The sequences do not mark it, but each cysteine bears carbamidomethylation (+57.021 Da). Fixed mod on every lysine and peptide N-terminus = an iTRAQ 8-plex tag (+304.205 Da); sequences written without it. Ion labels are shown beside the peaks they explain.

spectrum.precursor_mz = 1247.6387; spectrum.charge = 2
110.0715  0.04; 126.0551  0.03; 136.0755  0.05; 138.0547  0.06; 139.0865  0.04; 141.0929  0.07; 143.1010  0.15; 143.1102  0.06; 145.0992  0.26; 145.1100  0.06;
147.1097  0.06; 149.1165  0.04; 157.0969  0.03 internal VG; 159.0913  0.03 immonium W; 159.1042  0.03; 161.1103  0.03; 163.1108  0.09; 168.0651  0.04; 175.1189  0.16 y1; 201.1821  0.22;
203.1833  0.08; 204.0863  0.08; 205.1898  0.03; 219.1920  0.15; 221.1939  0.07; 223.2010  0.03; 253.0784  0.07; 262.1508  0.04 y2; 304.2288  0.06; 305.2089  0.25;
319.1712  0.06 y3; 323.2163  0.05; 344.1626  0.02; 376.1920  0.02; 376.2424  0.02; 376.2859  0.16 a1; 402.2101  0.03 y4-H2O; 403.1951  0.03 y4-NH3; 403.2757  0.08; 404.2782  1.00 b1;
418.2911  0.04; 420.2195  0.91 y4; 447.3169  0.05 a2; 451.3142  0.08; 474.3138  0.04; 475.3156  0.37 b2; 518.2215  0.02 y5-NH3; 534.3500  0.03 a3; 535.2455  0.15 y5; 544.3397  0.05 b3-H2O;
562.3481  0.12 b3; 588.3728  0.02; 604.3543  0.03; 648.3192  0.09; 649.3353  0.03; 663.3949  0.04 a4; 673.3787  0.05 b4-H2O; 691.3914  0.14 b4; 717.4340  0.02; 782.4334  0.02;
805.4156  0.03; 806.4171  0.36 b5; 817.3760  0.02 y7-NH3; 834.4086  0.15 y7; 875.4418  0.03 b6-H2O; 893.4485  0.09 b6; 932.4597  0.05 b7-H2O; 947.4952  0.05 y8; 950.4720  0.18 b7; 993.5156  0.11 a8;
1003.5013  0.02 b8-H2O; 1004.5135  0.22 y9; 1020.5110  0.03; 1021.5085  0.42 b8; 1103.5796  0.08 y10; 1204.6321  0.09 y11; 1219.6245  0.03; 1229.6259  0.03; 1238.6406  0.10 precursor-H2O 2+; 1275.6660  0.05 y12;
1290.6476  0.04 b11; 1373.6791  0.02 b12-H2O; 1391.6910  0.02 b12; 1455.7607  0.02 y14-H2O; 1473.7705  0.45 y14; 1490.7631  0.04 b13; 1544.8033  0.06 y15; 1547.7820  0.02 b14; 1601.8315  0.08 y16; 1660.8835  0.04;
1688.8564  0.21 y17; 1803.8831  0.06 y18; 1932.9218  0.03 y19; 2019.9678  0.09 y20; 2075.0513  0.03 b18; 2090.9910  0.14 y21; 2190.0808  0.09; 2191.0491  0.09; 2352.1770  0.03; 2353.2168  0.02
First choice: VASEDSGAPTATVGLWIDTGSR
Confidence in the match: 99%
Bonds covered: 19 of 21
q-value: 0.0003
Protein: Mitochondrial-processing peptidase subunit beta (C7M84_006669, A0A3R7STU0)
Location: 57-78
Taxon: Penaeus vannamei

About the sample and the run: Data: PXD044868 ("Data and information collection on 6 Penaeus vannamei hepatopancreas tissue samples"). Material from Penaeus vannamei was analysed. Enzyme used for proteolysis: trypsin. Data were collected on Q Exactive HF.